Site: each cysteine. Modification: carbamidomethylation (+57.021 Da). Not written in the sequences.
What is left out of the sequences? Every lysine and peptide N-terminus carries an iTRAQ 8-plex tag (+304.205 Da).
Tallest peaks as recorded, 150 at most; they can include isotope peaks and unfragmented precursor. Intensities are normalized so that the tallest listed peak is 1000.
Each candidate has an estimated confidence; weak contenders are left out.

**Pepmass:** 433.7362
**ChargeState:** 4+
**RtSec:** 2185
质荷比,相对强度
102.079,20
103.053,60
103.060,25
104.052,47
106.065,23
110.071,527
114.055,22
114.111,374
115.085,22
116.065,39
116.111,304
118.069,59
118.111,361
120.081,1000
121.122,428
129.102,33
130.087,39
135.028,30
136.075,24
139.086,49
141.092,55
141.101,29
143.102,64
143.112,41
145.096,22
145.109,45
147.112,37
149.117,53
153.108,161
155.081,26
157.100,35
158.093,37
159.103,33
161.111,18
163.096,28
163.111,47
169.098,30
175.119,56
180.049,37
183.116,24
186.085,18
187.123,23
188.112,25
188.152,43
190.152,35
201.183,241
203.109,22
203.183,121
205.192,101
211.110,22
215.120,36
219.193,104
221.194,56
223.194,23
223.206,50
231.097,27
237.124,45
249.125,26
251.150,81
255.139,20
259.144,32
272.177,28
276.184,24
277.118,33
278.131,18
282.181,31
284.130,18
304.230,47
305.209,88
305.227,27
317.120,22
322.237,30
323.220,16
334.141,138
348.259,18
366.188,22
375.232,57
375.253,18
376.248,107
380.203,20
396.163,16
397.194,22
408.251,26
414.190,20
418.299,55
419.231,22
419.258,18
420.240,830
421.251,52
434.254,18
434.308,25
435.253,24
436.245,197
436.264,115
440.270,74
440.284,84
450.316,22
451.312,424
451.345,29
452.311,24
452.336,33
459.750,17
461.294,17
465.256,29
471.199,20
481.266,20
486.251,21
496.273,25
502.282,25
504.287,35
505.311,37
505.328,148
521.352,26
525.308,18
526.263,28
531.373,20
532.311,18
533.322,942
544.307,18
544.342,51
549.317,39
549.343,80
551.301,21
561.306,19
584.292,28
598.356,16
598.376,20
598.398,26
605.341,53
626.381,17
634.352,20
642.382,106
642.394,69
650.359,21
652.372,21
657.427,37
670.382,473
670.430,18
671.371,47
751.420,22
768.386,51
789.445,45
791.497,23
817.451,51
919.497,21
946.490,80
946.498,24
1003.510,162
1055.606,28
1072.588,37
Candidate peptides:
* DLHFEGMFK | 99%
Modified residues: only the fixed ones | Molecular formula: C66[13C]14H122N18[15N]2O20S | Monoisotopic mass: 1730.9275 Da | Matched intensity: 48% | Backbone bonds with an ion: 8 of 8 | Protein: ER membrane protein complex subunit 3 (EMC3, A0ABI7WZW1) | Measured neutral mass: 1730.916 Da
Assignments: 451.312 -> y_1+ +K, 598.376 -> y_2+ +F, 420.240 -> b_1+ +D, 533.322 -> b_2+ +L, 670.382 -> b_3+ +H, 817.451 -> b_4+ +F, 946.490 -> b_5+ +E, 1003.510 -> b_6+ +G, 652.372 -> b_3-H2O+, 505.328 -> a_2+, 642.382 -> a_3+, 249.125 -> int FE-CO, 251.150 -> int LH, 277.118 -> int FE, 334.141 -> int FEG, 471.199 -> int HFEG, 104.052 -> immonium M, 110.071 -> immonium H, 114.111 -> reporter, 116.111 -> reporter, 118.111 -> reporter, 121.122 -> reporter, 452.311 -> y_1+ M+1
Likely also present: APALVNAAVTYSKPR [z=5] - 175.119 -> y_1+, 544.342 -> b_3+, 657.427 -> b_4+, 791.497 -> y_4+, 1055.606 -> y_6+

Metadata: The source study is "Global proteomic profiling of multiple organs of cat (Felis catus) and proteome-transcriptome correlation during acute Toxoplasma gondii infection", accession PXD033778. Source species: Felis catus. The proteins underwent trypsin digestion. What were the spectra measured on? TripleTOF 5600.